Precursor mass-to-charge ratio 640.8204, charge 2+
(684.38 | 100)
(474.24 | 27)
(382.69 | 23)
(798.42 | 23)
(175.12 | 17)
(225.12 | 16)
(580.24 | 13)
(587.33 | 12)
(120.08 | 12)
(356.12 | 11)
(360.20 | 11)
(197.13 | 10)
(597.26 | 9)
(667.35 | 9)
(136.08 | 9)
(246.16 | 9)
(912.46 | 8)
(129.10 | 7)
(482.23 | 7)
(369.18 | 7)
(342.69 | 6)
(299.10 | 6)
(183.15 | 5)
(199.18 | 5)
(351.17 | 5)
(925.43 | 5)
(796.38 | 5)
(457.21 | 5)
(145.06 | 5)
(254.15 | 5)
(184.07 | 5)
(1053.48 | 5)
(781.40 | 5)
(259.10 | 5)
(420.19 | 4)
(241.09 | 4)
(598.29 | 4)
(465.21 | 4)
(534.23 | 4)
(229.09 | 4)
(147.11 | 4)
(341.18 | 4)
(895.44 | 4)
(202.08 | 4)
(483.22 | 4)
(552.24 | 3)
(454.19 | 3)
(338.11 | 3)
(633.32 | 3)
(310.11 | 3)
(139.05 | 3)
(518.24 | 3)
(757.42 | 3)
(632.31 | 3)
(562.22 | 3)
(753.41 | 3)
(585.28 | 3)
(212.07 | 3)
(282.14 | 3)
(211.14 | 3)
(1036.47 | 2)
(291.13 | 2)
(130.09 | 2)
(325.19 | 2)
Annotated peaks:
y1: 175.12
y2: 246.16
y3: 360.20
y4: 474.24
y5: 587.33
y6: 684.38
y6++: 342.69
y7: 798.42
y8: 912.46
b2: 225.12
b3: 282.14
b4: 369.18
b5: 483.22
b6: 597.26
y4-NH3: 457.21
y6-NH3: 667.35
y7-NH3: 781.40
y8-NH3: 895.44
b4-H2O: 351.17
b5-H2O: 465.21
b6-NH3: 580.24
a2: 197.13
a3: 254.15
a4: 341.18
parent-NH3++: 632.31
internal GS: 145.06
internal PL-CO: 183.15
internal SN-H2O: 184.07
internal SN: 202.08
internal PL: 211.14
internal NN: 229.09
internal GSN-H2O: 241.09
internal GSN: 259.10
internal NPL: 325.19
What it could be:
* [Gln->pyro-Glu]-QLGSNNPLNNAR: 99%
Elemental formula: C52H85N19O19
Monoisotopic mass: 1279.6269 Da
Precursor error: -0.5 ppm
Explained intensity: 70%
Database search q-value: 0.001

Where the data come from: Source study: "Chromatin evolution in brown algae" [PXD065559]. Conditions of this sample: organism: Undaria pinnatifida; medium: Provasoli enriched seawater; extract: acid-extracted histones, in-gel trypsin digest; method: Orbitrap Astral, data-dependent acquisition. The sample was digested using trypsin. Fragmentation: HCD.